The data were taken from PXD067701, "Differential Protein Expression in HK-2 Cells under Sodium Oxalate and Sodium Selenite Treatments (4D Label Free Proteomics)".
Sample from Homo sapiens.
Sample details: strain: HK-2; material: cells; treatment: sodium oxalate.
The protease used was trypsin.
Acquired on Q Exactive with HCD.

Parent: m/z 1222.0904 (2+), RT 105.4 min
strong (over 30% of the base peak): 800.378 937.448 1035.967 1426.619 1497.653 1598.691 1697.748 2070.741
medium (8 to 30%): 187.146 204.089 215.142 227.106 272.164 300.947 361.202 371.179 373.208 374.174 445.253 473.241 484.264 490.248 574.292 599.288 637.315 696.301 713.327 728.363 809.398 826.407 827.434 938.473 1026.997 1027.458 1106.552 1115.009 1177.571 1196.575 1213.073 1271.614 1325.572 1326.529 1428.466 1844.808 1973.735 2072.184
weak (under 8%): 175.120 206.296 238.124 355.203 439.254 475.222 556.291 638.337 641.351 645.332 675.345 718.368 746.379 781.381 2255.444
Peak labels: 175.120 (y1); 187.146 (a2); 215.142 (b2); 227.106 (int(PE)); 272.164 (b3); 355.203 (b4-H2O); 361.202 (y2); 373.208 (b4); 374.174 (int(PEF)); 473.241 (int(PEFV)); 475.222 (int(TPEF)); 490.248 (y3); 574.292 (int(PEFVT)); 637.315 (y4); 728.363 (b7-H2O); 746.379 (b7); 800.378 (y5); 827.434 (b8-H2O); 937.448 (y6); 1027.458 (y16-NH3 2+); 1035.967 (y16 2+); 1115.009 (y18 2+); 1213.073 (prec-H2O 2+); 1325.572 (y9); 1426.619 (y10); 1497.653 (y11); 1598.691 (y12); 1697.748 (y13); 1844.808 (y14)
Putative peptide: TLGTPEFVTATEC[Carbamidomethyl]VHYFEWR
Match confidence: firm, 99%
Formula: C112H159N27O33S; Precursor mass error: +14.2 ppm; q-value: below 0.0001; Source protein: Cation-independent mannose-6-phosphate receptor (IGF2R, P11717); Protein positions: 137-156; Organism: Homo sapiens; Order not fixed by the main ion series: T1-L2, P5-E6, E12-V14